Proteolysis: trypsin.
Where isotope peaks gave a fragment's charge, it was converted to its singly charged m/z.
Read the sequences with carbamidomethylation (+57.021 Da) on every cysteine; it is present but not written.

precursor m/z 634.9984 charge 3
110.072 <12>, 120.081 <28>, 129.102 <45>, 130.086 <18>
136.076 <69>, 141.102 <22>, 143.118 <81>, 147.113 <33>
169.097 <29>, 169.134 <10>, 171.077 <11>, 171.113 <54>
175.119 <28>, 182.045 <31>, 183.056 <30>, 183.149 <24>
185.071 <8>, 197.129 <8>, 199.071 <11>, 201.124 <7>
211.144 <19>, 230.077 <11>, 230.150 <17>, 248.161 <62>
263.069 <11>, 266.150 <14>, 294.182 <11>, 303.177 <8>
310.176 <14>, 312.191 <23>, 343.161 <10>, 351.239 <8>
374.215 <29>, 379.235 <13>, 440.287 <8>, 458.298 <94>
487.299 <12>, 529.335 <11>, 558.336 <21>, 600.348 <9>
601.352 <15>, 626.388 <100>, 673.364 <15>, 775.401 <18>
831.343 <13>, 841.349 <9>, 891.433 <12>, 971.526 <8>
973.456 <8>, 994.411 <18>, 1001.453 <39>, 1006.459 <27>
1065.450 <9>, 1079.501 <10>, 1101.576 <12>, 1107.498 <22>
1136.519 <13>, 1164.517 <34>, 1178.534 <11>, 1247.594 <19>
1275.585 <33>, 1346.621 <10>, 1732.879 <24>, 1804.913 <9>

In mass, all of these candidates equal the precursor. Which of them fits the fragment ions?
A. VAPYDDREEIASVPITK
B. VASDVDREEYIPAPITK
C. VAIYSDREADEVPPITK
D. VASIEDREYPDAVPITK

B, sequence VASDVDREEYIPAPITK.

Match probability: 0.99
Interpreted peaks: y6 = 626.388, y4 = 458.298, a2 = 143.118, Imm-Y = 136.076, y2 = 248.161, b2 = 171.113, y1-H2O = 129.102, b9 = 1001.453, b10 = 1164.517, y1 = 147.113, PA internal = 169.097, y15 = 1732.879, IP-CO internal = 183.149, PIT internal = 312.191, PA-CO internal = 141.102, IP internal = 211.144, y1-NH3 = 130.086, a3 = 230.150, PAP internal = 266.150, IPAP internal = 379.235, a10 = 1136.519, y5 = 529.335, PIT-H2O internal = 294.182, a9 = 973.456, y4-H2O = 440.287